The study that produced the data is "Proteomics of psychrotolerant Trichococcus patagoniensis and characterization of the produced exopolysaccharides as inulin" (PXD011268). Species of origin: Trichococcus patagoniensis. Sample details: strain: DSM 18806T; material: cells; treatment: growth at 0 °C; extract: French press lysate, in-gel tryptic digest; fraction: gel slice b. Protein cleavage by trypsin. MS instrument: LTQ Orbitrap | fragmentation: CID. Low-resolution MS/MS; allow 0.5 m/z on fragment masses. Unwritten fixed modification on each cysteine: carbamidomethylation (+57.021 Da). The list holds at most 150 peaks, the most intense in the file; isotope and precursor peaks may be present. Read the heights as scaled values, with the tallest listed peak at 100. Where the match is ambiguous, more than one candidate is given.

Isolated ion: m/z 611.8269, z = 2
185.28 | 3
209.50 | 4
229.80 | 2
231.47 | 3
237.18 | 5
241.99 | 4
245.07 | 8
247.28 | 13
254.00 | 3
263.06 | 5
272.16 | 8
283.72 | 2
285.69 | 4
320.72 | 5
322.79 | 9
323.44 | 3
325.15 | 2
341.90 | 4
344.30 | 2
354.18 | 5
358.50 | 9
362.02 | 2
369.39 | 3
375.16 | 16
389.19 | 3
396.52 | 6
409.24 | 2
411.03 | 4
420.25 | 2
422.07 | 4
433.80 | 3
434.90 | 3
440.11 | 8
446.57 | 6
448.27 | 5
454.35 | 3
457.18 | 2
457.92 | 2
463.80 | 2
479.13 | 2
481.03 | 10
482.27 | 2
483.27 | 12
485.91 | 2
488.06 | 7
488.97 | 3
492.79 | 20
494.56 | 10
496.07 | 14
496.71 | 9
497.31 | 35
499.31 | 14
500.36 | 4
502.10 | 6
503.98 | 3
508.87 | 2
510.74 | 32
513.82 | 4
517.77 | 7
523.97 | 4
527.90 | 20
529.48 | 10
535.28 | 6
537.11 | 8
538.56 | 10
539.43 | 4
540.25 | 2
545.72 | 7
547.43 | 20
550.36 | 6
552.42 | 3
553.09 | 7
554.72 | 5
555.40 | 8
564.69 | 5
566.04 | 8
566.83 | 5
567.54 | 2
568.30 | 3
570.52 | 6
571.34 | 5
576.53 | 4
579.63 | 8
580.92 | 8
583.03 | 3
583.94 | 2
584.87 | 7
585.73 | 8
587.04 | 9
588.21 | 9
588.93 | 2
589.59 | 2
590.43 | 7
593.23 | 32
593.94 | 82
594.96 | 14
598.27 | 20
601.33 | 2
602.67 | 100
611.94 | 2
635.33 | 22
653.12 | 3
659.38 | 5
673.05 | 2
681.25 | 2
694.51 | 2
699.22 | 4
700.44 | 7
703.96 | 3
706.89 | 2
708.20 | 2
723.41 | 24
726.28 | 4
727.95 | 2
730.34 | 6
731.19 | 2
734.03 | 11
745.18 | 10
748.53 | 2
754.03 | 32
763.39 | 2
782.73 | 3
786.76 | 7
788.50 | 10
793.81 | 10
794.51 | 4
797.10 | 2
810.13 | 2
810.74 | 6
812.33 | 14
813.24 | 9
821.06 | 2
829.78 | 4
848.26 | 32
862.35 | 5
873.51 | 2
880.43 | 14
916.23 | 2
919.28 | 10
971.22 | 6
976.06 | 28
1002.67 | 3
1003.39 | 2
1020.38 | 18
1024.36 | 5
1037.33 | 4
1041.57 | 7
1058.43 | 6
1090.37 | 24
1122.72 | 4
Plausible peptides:
1) TTTGNIFLKNN (secure, 99%)
Mods: none
Share of listed intensity explained: 22%
Bond coverage: 7 of 10
Protein match: DUF4097 and DUF4098 domain-containing protein YvlB (C8U37_106140, A0A2T5IMF2)
Taxon: Trichococcus patagoniensis
Measured neutral mass: 1221.639 Da
Order taken from the database: N5-I6, K9-N10
Ion assignments: prec-H2O++ at 602.67, b8 at 848.26, y9++ at 510.74, b10 at 1090.37, y5 at 635.33, y9 at 1020.38, y3 at 375.16, y8 at 919.28, y4 at 488.06, y7 at 862.35, y4 isotope at 488.97